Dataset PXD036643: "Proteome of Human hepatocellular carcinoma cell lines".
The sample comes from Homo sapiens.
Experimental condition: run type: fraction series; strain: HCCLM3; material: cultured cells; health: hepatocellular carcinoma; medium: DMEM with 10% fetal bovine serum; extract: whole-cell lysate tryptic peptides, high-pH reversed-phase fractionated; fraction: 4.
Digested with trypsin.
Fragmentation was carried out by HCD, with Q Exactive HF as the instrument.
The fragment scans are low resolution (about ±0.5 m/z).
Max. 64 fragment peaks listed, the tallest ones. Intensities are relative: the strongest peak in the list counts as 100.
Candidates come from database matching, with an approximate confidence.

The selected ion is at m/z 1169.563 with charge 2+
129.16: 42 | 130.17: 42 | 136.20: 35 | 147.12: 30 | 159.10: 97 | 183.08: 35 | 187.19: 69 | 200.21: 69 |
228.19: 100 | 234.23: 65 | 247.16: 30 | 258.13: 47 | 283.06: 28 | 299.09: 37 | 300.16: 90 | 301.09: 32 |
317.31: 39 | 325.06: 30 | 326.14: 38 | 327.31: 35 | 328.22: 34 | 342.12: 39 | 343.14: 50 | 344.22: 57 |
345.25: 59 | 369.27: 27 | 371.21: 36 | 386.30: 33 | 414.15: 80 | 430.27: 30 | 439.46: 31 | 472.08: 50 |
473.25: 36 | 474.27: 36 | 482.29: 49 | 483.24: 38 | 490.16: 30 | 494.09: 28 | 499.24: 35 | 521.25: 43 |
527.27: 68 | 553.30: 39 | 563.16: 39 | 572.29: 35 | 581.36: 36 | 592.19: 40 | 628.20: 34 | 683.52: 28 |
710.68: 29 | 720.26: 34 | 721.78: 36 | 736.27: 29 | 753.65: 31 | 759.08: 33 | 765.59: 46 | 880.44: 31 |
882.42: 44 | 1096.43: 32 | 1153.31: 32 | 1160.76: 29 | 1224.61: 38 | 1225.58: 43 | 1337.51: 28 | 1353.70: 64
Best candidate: DALNLAQMQEQTLQLEQQSK with a sodium ion in place of a proton (+21.982 Da) (unlocalised), 90%
What each peak is: 147.12 (y_1), 234.23 (y_2), 490.16 (y_4), 882.42 (y_7), 1224.61 (y_10), 1353.70 (y_11), 187.19 (b_2), 300.16 (b_3), 414.15 (b_4), 527.27 (b_5), 736.27 (y_6-H2O), 283.06 (b_3-NH3), 159.10 (a_2), 1160.76 (parent-H2O^2)